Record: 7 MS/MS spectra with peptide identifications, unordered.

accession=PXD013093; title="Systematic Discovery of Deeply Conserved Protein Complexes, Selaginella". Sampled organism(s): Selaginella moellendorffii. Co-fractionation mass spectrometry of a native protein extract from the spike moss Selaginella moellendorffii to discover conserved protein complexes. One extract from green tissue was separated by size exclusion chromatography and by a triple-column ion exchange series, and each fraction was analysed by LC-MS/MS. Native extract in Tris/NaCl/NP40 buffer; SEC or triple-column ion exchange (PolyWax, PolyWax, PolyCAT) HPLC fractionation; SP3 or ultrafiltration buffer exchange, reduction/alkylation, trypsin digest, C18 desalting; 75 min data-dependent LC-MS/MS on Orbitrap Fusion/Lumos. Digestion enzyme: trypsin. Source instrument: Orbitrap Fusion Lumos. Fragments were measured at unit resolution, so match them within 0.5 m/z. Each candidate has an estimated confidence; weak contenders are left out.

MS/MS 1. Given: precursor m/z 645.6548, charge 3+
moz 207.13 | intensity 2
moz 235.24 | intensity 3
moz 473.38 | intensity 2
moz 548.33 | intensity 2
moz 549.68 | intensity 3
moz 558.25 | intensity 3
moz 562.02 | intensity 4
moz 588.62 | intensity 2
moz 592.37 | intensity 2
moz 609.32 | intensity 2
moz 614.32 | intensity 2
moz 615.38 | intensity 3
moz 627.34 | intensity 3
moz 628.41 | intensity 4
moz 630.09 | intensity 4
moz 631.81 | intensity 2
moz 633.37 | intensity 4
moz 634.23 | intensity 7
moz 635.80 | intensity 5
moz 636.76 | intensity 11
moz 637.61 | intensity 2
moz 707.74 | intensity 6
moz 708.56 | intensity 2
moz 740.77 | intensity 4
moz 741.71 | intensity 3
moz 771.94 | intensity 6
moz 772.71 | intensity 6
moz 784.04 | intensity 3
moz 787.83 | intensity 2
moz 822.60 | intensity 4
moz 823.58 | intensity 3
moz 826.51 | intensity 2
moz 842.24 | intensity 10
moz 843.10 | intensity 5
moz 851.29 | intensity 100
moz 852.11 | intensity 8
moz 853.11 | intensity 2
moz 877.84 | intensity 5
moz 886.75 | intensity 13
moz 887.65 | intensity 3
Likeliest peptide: YAGTEVQFDDAEHVLLK
Confidence: probable, 90%
Also possible: -
Elemental formula: C87H131N21O29; Order taken from the database: E5-K17
Matched peaks: 771.94 = y13++; 822.60 = y14++; 851.29 = y15++; 886.75 = y16++; 235.24 = b2+; 592.37 = y5-NH3+; 207.13 = a2+; 842.24 = y15-H2O++ or y15-NH3++

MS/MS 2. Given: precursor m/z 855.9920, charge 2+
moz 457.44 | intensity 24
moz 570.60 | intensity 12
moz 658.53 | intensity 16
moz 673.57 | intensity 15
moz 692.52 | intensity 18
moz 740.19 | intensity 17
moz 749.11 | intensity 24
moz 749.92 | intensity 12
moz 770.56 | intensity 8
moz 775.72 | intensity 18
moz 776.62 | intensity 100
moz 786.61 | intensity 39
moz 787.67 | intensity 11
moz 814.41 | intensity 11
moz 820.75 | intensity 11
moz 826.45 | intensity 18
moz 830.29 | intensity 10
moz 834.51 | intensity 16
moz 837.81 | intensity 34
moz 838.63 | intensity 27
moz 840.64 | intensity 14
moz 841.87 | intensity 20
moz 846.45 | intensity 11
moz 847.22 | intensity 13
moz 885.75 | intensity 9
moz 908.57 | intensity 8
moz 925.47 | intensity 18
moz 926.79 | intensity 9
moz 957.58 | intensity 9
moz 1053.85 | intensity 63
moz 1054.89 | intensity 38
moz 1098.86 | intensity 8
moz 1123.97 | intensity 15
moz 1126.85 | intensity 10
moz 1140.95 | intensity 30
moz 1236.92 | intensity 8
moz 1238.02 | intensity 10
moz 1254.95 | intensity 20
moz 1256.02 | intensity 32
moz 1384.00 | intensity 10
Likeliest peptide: TIIQDSPAVLTNALVR
Confidence: confident, 99%
Also possible: -
Elemental formula: C75H131N21O24; From protein: FAD-binding PCMH-type domain-containing protein (SELMODRAFT_87668, D8R8V4); Taxon: Selaginella moellendorffii; Order taken from the database: T1-I2, P7-A8, T11-R16
Matched peaks: 673.57 = y6+; 786.61 = y7+; 885.75 = y8+; 1053.85 = y10+; 1140.95 = y11+; 1256.02 = y12+; 1384.00 = y13+; 692.52 = y13++; 749.11 = y14++; 658.53 = b6+; 826.45 = b8+; 925.47 = b9+; 908.57 = b9-NH3+; 1236.92 = b12-NH3+; 847.22 = precursor-H2O++; 787.67 = y7+ 13C; 1054.89 = y10+ 13C

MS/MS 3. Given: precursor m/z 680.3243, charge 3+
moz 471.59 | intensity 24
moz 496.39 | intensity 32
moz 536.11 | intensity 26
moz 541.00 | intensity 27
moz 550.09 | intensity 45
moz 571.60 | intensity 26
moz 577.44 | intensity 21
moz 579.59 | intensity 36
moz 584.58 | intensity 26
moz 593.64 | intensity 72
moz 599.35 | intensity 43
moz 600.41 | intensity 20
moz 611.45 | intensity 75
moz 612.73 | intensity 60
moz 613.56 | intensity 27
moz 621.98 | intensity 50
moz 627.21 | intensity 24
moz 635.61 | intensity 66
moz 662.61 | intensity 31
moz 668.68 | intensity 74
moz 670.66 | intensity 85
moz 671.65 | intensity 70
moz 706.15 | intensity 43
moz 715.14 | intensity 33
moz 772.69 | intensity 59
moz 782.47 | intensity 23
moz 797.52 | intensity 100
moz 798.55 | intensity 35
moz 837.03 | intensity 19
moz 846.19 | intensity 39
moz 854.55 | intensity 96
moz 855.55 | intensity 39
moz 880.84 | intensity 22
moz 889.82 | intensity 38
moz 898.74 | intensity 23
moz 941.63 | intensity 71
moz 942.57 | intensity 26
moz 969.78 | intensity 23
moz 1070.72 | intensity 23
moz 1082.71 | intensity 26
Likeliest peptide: LYHQIATAAESGWDFSSR
Confidence: confident, 99%
Also possible: -
Elemental formula: C91H131N25O29; Order taken from the database: L1-A8, S17-R18
Matched peaks: 496.39 = y4+; 611.45 = y5+; 797.52 = y6+; 854.55 = y7+; 941.63 = y8+; 471.59 = y8++; 536.11 = y9++; 571.60 = y10++; 898.74 = b8+; 969.78 = b9+; 550.09 = b10++; 593.64 = b11++; 621.98 = b12++; 715.14 = b13++; 772.69 = b14++; 846.19 = b15++; 889.82 = b16++; 541.00 = b10-H2O++; 584.58 = b11-H2O++; 837.03 = b15-H2O++; 1070.72 = y9+ or a10+; 798.55 = y6+ 13C; 855.55 = y7+ 13C; 942.57 = y8+ 13C

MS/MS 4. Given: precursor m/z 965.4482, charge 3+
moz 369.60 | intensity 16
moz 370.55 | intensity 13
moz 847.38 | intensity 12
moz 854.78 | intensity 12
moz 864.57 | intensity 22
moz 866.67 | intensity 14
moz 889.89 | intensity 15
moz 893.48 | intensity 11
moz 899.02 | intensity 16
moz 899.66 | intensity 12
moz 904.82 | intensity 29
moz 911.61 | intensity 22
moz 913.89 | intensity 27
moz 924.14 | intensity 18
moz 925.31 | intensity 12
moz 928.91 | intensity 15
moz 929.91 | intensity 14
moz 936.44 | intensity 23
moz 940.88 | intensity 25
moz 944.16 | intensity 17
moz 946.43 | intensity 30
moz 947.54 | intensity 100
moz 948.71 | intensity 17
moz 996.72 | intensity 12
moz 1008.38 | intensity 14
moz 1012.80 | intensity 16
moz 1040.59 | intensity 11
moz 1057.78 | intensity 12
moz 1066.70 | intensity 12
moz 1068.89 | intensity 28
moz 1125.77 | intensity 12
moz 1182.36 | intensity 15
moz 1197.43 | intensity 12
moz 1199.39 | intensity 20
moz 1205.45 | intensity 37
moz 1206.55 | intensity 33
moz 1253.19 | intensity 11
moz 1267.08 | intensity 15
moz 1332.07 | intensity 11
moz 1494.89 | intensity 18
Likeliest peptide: VPSTPVEMVLDYYNYDYEFAEPPR
Confidence: probable, 90%
Also possible: -
Elemental formula: C134H188N28O42S; Order taken from the database: V1-V9, L10-Y12, N14-D16, Y17-A20, P22-R24
Matched peaks: 369.60 = y3+; 940.88 = b9+; 1332.07 = b12+; 1494.89 = b13+; 944.16 = b16++; 1199.39 = b20++

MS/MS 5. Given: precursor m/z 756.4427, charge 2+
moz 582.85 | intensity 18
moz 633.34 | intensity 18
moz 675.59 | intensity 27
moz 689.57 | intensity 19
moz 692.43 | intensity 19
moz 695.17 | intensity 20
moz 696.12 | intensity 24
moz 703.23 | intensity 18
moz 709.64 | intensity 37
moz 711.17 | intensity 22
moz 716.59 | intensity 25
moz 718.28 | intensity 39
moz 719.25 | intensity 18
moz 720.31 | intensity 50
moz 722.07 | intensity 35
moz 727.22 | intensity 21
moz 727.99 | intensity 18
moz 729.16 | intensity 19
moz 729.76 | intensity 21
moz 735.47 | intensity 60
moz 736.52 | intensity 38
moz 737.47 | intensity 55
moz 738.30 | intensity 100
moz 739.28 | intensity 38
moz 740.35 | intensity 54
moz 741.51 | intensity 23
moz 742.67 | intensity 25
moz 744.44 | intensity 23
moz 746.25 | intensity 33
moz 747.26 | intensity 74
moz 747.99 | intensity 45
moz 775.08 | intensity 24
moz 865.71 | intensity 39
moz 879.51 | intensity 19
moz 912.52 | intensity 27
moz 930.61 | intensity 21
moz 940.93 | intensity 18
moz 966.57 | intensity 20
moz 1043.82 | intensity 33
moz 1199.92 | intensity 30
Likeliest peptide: KAIGVLATTLGDQPK
Confidence: probable, 90%
Also possible: -
Elemental formula: C67H118N18O21; Order taken from the database: A2-V5, A7-K15
Matched peaks: 930.61 = y9+; 1043.82 = y10+; 692.43 = y14++; 912.52 = y9-H2O+; 747.26 = precursor-H2O++

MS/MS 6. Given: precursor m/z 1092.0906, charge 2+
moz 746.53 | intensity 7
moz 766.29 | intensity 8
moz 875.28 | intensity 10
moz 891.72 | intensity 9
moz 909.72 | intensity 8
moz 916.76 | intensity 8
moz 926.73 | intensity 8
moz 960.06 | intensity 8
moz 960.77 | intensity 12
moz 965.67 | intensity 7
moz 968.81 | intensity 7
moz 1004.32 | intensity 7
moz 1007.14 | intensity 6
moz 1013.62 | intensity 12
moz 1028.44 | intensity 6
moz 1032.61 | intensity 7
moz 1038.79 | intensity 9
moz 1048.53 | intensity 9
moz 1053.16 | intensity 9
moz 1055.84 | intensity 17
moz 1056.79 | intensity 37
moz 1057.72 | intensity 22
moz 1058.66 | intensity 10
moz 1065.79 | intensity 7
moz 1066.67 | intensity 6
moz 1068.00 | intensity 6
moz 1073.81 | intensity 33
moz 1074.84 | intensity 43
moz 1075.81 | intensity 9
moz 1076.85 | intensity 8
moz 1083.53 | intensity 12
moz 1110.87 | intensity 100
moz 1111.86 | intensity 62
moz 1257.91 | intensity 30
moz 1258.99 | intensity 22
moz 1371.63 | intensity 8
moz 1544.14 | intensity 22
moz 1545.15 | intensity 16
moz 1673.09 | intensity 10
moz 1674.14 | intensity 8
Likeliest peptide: QGLVIEGTQFPPGLTSPVSQK
Confidence: probable, 90%
Also possible: -
Elemental formula: C98H159N25O31; Order taken from the database: G2-I5, G7-Q9, G13-L14, T15-K21
Matched peaks: 746.53 = y7+; 916.76 = y9+; 1013.62 = y10+; 1110.87 = y11+; 1257.91 = y12+; 1544.14 = y15+; 1673.09 = y16+; 1028.44 = y20++; 926.73 = b9+; 1073.81 = b10+; 909.72 = b9-NH3+; 1055.84 = b10-H2O+; 1056.79 = b10-NH3+; 1083.53 = precursor-H2O++; 1057.72 = b10-NH3+ 13C; 1111.86 = y11+ 13C; 1258.99 = y12+ 13C; 1545.15 = y15+ 13C; 1674.14 = y16+ 13C

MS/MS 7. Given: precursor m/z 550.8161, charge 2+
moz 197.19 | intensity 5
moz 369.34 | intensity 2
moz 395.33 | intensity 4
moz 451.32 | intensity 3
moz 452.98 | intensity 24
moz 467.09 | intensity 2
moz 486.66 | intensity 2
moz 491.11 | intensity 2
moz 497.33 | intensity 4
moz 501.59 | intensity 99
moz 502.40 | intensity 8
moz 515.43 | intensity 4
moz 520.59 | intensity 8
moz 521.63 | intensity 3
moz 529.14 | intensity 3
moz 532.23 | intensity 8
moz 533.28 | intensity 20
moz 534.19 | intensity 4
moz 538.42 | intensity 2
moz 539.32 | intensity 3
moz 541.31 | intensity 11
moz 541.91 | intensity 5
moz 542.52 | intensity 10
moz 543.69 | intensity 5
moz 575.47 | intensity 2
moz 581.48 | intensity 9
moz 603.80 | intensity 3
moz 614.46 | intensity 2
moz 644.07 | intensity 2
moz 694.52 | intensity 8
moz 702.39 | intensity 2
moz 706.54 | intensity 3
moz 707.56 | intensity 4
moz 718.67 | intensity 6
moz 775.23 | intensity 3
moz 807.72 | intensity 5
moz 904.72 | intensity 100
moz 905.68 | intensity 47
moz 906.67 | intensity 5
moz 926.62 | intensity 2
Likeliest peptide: VPPLLWGYR
Confidence: confident, 99%
Also possible: -
Elemental formula: C55H81N13O11; Order taken from the database: G7-Y8
Matched peaks: 395.33 = y3+; 581.48 = y4+; 694.52 = y5+; 807.72 = y6+; 904.72 = y7+; 452.98 = y7++; 501.59 = y8++; 197.19 = b2+; 520.59 = b5+; 706.54 = b6+; 926.62 = b8+; 521.63 = b5+ 13C; 905.68 = y7+ 13C